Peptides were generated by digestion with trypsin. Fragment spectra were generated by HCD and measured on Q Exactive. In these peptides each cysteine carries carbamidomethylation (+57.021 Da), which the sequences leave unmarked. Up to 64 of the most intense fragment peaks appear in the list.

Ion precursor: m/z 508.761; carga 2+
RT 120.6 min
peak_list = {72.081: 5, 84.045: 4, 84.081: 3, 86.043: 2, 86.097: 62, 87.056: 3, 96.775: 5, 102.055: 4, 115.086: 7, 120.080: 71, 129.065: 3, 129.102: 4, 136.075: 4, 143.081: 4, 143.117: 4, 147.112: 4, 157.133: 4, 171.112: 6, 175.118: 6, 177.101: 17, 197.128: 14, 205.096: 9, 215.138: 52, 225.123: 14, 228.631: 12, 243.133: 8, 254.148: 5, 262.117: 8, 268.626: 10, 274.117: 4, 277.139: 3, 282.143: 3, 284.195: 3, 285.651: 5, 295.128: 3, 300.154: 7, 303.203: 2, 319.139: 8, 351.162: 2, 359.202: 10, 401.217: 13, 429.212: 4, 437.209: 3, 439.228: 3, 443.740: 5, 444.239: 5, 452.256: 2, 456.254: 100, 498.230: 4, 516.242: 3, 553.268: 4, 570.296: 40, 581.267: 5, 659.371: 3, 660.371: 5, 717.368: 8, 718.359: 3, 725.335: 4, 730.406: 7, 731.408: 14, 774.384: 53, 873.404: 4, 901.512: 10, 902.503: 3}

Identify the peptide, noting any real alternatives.
ELGFNPPSR, probability 0.99

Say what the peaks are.
84.045 (imm E-H2O), 86.097 (imm L/I), 87.056 (imm N), 102.055 (a1), 120.080 (imm F), 175.118 (y1), 177.101 (internal GF-CO), 205.096 (internal GF), 215.138 (a2), 225.123 (b2-H2O), 228.631 (y4++), 243.133 (b2), 262.117 (internal FN), 277.139 (y5-NH3++), 282.143 (b3-H2O), 285.651 (y5++), 300.154 (b3), 319.139 (internal GFN), 359.202 (y3), 429.212 (b4-H2O), 439.228 (y4-NH3), 444.239 (y8++), 456.254 (y4), 553.268 (y5-NH3), 570.296 (y5), 717.368 (y6), 774.384 (y7)
Probable co-eluting peptide: IGIAADAVGVK, charge 2, m/z 507.30; its peaks: 147.112 (y1), 171.112 (b2), 284.195 (b3), 303.203 (y3), 659.371 (y7), 730.406 (y8)